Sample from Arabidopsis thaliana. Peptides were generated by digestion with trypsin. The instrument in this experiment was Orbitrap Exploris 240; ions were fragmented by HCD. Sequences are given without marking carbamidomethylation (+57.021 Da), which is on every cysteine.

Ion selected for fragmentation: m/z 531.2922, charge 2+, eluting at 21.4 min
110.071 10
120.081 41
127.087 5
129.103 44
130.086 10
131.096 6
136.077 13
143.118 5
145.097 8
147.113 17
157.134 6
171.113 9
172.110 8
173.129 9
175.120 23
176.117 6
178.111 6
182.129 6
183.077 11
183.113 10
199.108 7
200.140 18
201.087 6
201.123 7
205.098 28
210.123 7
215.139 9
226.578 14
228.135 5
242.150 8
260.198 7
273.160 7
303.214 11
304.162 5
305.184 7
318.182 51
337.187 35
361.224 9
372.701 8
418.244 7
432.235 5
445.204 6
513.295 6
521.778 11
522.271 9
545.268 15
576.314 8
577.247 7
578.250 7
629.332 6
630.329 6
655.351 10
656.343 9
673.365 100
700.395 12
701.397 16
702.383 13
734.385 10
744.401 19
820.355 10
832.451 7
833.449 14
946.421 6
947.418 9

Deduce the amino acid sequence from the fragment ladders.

Precursor at m/z 531.2922 and 2+, hence neutral mass 1060.570 Da.

The y ladder begins at 19.018 (water plus a proton) and is read from the C-terminus:
y1 147.113: +128.095 = K
y2 303.214: +156.101 = R
y3 418.244: +115.030 = possibly D
y5 576.314: +158.070 = possibly A + S, or G + T
y6 673.365: +97.051 = P
y7 744.401: +71.036 = A
From the end of the y ladder to the whole peptide (MH+): 317.18 = a stretch of undetermined residues

b series | from N-terminus | start H+ (1.007):
b2 205.098: +204.091 = possibly F + G
b3 318.182: +113.084 = L/I

Partial sequence: <204.091>LAP<158.070><115.030>RK. Read L as L or I.

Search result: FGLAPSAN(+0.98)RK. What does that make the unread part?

204.091 = FG (calculated 204.090)
158.070 = SA (calculated 158.069)
115.030 = N(+0.98) (calculated 115.027)
The peptide's calculated mass is 1060.567 Da.

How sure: fairly high
Fragment assignments: 673.365 y6, 318.182 b3, 129.103 y1-H2O, 120.081 Imm-F, 337.187 y6++, 205.098 b2, 744.401 y7, 147.113 y1, 303.214 y2, 655.351 y6-H2O, 130.086 y1-NH3, 656.343 y6-NH3, 171.113 internal-GL, 242.150 internal-GLA, 372.701 y7++, 576.314 y5, 418.244 y3, 143.118 internal-GL-CO